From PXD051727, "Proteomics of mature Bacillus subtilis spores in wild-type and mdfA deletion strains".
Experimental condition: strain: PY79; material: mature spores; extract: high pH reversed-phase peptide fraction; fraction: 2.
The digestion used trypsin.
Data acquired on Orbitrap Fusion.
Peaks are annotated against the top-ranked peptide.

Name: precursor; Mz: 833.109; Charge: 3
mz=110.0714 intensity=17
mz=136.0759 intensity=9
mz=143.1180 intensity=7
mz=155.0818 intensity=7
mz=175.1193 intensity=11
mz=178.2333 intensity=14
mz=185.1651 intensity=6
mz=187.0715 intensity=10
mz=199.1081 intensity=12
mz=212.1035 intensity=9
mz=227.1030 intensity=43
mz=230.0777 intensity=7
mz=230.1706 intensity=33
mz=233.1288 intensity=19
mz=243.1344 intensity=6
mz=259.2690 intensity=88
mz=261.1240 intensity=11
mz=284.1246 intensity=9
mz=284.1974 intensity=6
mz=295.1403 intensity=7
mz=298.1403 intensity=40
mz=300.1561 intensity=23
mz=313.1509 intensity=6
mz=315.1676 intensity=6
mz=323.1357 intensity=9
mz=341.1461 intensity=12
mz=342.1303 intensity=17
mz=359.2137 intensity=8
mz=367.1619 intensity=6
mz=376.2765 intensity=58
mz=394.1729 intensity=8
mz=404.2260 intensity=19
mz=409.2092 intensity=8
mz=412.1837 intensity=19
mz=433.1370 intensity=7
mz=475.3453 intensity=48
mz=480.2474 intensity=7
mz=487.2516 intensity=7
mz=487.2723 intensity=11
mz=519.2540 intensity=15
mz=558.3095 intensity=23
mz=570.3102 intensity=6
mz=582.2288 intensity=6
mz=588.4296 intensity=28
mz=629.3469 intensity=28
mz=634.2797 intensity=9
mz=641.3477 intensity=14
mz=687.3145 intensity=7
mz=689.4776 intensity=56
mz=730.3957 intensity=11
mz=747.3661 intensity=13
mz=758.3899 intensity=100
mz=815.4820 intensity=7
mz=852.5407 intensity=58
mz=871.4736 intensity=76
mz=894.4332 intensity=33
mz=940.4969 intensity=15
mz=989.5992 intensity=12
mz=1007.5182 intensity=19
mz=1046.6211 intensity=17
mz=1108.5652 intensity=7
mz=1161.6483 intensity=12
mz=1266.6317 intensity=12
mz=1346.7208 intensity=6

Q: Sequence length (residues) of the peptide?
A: The peptide is 22 residues long.

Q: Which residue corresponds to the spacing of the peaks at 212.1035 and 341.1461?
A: Here the gap is 129.0426, a match for glutamate (E) with its residue mass of 129.0426.

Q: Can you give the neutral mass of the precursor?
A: 2496.305 Da, obtained as 3 × (m/z − 1.00728).

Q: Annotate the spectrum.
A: 376.2765 = y1 +K(+229.16), 475.3453 = y2 +V, 588.4296 = y3 +I, 689.4776 = y4 +T, 852.5407 = y5 +Y, 989.5992 = y6 +H, 1046.6211 = y7 +G, 1161.6483 = y8 +D, 1346.7208 = y10 +NA, 212.1035 = b3 +GGP, 341.1461 = b4 +E, 412.1837 = b5 +A, 323.1357 = b4-H2O, 394.1729 = b5-H2O, 313.1509 = a4, 284.1246 = int GPE, 284.1974 = int GIL, 298.1403 = int PEA, 300.1561 = int IEG, 110.0714 = imm H, 136.0759 = imm Y, 230.1706 = cleaved tag

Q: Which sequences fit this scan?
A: GGPEAIEGILVDNADGHYTIVK(+229.16)
Assignment confidence: 0.99

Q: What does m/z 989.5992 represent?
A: m/z 989.5992 corresponds to y6, i.e. the last 6 residues (HYTIVK), charge 1+.